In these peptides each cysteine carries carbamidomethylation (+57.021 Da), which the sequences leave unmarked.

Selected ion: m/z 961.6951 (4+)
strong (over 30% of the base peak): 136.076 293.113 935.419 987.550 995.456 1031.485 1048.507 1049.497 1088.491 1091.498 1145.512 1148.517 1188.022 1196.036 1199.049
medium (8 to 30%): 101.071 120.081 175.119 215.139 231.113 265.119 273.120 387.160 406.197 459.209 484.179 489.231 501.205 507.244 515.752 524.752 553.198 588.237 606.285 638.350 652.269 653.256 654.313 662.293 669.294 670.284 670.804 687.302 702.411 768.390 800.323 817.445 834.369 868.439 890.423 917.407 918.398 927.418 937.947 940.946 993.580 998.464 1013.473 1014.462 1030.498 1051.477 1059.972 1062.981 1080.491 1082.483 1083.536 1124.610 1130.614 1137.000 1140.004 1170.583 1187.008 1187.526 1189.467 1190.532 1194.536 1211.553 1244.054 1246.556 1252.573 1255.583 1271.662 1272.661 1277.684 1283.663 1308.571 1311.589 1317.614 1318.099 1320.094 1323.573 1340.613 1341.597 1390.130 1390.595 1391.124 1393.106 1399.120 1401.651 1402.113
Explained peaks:
101.071 imm. Q
120.081 imm. F
136.076 imm. Y
175.119 y1
215.139 int. TL
265.119 int. YE-CO
273.120 b3
293.113 int. YE
387.160 b4
406.197 int. LYE
484.179 b5-NH3
501.205 b5
507.244 int. TLYE
588.237 b6
669.294 b7-H2O
670.284 b7-NH3
687.302 b7
702.411 y6
817.445 y7
834.369 b8
917.407 b9-H2O
918.398 b9-NH3
935.419 b9
937.947 y16^2+
987.550 y9
995.456 y17^2+
1030.498 b10-H2O
1031.485 b10-NH3
1048.507 b10
1051.477 y18-NH3^2+
1059.972 y18^2+
1088.491 y19^2+
1124.610 y10
1137.000 y20-NH3^2+
1145.512 y20^2+
1187.008 y21-H2O^2+
1187.526 y21-NH3^2+
1188.022 y21-NH3^2+ M+1
1194.536 b11-NH3
1196.036 y21^2+
1211.553 b11
1244.054 y22-NH3^2+
1252.573 y22^2+
1271.662 y11
1272.661 y11 M+1
1308.571 y23-NH3^2+
1323.573 b12-NH3
1340.613 b12
1390.130 y24-NH3^2+
Match: SGQNNSVFTLYELTNGEDTEDEEFHGLDEATLLR
Confidence in the match: very high
Could also be: -
Mods: none
Elemental formula: C164H247N43O64
Monoisotopic mass: 3842.7395 Da
Share of listed intensity explained: 59%
Cleavages seen: 22 of 33
Species: Homo sapiens
Residues whose order the peaks leave open: S1-Q3, T19-E23, G26-L27, E29-L33

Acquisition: Material from Homo sapiens was analysed. The sample: extract: whole proteome; method: triplex SILAC (light/medium/heavy), basic reversed-phase fractionation, Q Exactive; silac mix: light DMSO, medium lenalidomide 1 uM, heavy lenalidomide 10 uM; fraction: 03. Enzyme used for proteolysis: trypsin. Note that fragmentation was by HCD.